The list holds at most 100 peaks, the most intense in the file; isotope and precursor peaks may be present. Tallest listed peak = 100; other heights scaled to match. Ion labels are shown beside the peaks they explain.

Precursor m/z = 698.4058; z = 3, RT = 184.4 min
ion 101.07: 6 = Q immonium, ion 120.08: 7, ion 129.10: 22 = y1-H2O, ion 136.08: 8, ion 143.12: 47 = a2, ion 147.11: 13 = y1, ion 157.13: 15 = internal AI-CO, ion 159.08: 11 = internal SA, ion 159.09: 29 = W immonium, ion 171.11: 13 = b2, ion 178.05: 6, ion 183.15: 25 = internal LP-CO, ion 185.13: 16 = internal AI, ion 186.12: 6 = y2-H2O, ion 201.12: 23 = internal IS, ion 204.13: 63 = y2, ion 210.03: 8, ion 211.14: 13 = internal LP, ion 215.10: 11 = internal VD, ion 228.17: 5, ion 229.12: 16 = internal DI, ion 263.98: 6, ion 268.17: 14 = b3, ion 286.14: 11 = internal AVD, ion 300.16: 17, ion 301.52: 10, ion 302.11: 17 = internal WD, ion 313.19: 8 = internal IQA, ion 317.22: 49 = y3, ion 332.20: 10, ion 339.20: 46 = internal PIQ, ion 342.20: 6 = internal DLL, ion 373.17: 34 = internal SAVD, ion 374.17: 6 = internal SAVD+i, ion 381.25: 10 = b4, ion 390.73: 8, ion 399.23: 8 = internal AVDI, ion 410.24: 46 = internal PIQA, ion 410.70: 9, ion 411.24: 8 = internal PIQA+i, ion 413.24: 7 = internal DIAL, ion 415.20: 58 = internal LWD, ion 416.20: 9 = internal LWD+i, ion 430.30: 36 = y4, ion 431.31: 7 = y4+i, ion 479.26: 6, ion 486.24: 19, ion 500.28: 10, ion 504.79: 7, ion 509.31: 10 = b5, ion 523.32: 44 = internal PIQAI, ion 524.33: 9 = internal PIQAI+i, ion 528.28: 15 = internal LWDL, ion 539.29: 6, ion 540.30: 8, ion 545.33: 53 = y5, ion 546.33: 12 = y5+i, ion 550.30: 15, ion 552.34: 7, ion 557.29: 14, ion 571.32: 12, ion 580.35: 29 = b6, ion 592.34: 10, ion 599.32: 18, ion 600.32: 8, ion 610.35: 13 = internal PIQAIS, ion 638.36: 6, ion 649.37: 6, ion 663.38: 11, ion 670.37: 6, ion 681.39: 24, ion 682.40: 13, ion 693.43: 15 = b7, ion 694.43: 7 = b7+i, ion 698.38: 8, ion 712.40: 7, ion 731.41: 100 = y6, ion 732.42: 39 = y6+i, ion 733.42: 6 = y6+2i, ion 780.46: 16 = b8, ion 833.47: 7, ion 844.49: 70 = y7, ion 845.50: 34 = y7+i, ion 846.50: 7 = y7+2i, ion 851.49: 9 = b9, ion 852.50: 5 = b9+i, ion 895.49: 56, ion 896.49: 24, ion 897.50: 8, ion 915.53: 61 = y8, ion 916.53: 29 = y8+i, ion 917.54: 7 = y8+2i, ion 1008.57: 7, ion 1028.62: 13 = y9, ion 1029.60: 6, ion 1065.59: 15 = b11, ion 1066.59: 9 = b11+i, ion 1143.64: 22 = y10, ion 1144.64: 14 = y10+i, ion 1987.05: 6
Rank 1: GLPIQAISAVDIALWDLLGK
Chance of being right: 0.99
Monoisotopic mass: 2092.1932 Da
Explained intensity: 76%
Backbone bonds with an ion: 18 of 19
Measured neutral mass: 2092.196 Da
Stretches of unproven order: G1-L2

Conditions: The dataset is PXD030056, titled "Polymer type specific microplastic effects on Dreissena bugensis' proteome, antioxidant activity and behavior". Species sampled: Dreissena rostriformis bugensis. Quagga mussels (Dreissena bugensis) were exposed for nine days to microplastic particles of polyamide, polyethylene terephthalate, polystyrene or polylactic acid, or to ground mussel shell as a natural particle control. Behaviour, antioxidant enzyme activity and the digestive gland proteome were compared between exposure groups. Digestion enzyme: trypsin. Instrument of acquisition: Q Exactive HF-X.